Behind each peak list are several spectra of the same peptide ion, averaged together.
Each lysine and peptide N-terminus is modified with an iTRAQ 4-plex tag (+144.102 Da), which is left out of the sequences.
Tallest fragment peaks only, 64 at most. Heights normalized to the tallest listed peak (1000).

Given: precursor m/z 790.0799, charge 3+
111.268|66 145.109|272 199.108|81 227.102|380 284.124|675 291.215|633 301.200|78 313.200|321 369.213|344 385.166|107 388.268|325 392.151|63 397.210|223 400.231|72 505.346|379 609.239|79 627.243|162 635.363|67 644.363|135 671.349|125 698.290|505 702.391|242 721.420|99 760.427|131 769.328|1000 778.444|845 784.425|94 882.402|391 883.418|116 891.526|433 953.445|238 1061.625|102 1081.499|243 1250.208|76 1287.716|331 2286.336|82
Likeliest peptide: S[+79.9663]VSEAALAQPEGLLGTDTLK
Match confidence: likely
Alternatives: SVS[+79.9663]EAALAQPEGLLGTDTLK [long shot]
These differ only in where the modification sits.
From protein: Hormone-sensitive lipase (Lipe, P54310)
Location: 557-576
Taxon: Mus musculus
Interpreted peaks (first sequence):
111.268|66[?] 145.109|272[intact tag] 199.108|81[internal PE-CO] 227.102|380[internal PE] 284.124|675[internal PEG] 291.215|633[y1] 301.200|78[?] 313.200|321[b2-H3PO4] 369.213|344[?] 385.166|107[?] 388.268|325[?] 392.151|63[?] 397.210|223[internal PEGL] 400.231|72[b3-H3PO4] 505.346|379[y3] 609.239|79[b4-H2O] 627.243|162[b4] 635.363|67[y11-H2O++] 644.363|135[y11++] 671.349|125[b6-H3PO4] 698.290|505[b5] 702.391|242[?] 721.420|99[y5] 760.427|131[y6-H2O] 769.328|1000[b6] 778.444|845[y6] 784.425|94[?] 882.402|391[b7] 883.418|116[b7 iso1] 891.526|433[y7] 953.445|238[b8] 1061.625|102[y9] 1081.499|243[b9] 1250.208|76[?] 1287.716|331[y11] 2286.336|82[?]

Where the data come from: Species: Mus musculus. The data were collected using HCD fragmentation.